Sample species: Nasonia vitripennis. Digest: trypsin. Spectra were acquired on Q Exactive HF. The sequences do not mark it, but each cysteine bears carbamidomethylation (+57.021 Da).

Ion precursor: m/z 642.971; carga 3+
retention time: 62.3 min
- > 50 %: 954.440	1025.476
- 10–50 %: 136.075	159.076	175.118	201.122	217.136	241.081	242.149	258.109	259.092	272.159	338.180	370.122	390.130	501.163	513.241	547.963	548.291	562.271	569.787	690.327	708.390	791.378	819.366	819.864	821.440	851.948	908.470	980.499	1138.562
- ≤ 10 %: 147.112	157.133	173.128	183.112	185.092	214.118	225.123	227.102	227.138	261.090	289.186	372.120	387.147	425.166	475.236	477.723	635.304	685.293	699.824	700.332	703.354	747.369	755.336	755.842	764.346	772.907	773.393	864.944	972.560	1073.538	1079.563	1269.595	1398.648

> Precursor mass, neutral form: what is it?
The value is 1925.891 Da, the product of (m/z − 1.00728) and 3.

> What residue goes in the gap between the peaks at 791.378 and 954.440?
A gap of 163.062 fits tyrosine (Y), residue mass 163.063.

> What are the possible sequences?
SALQEEMIAYTQSHYR
Probability: 99%

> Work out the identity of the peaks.
136.08 [immonium Y]; 159.08 [b2+]; 175.12 [y1+]; 241.08 [int(EE-H2O)]; 242.15 [int(LQ)]; 258.11 [int(QE)]; 259.09 [int(EE)]; 261.09 [int(EM)]; 272.16 [b3+]; 338.18 [y2+]; 372.12 [int(EEM-H2O)]; 387.15 [int(QEE)]; 390.13 [int(EEM)]; 475.24 [y3+]; 477.72 [y7++]; 513.24 [y8++]; 562.27 [y4+]; 569.79 [y9++]; 635.30 [y10++]; 690.33 [y5+]; 699.82 [y11++]; 700.33 [y11++ iso1]; 755.34 [y12-H2O++]; 755.84 [y12-H2O++ iso1]; 764.35 [y12++]; 791.38 [y6+]; 819.37 [y13-H2O++]; 819.86 [y13-NH3++]; 954.44 [y7+]; 1025.48 [y8+]; 1138.56 [y9+]; 1269.60 [y10+]; 1398.65 [y11+]

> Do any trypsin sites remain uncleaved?
Zero.

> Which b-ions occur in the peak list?
b2 and b3.